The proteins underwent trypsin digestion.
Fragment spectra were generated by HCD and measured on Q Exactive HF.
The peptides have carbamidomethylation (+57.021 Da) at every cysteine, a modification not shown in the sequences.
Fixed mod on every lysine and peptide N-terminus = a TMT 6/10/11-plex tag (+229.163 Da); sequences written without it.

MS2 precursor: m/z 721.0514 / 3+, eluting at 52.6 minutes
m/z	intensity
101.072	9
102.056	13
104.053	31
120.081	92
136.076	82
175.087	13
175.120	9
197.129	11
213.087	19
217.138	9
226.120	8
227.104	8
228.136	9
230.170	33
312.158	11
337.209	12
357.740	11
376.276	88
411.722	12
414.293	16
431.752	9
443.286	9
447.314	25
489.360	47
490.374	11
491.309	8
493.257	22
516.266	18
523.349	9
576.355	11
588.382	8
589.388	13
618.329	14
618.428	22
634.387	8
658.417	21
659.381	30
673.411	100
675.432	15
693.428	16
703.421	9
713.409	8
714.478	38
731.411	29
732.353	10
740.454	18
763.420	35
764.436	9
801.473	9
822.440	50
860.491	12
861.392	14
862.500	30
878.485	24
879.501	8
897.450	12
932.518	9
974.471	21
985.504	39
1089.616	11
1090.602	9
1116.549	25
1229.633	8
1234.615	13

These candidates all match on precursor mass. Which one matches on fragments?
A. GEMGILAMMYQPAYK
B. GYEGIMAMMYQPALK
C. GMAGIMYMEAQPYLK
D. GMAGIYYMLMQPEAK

D, that is, GMAGIYYMLMQPEAK. Per candidate, the matched b and y ions number 1 for A, 3 for B, 3 for C and 12 for D.

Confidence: 99%
Matched peaks:
* 376.276 = y1+
* 447.314 = y2+
* 576.355 = y3+
* 673.411 = y4+
* 337.209 = y4++
* 801.473 = y5+
* 932.518 = y6+
* 659.381 = b5+
* 822.440 = b6+
* 985.504 = b7+
* 1116.549 = b8+
* 1229.633 = b9+
* 101.072 = Imm-Q
* 102.056 = Imm-E
* 104.053 = Imm-M
* 136.076 = Imm-Y
* 230.170 = intact tag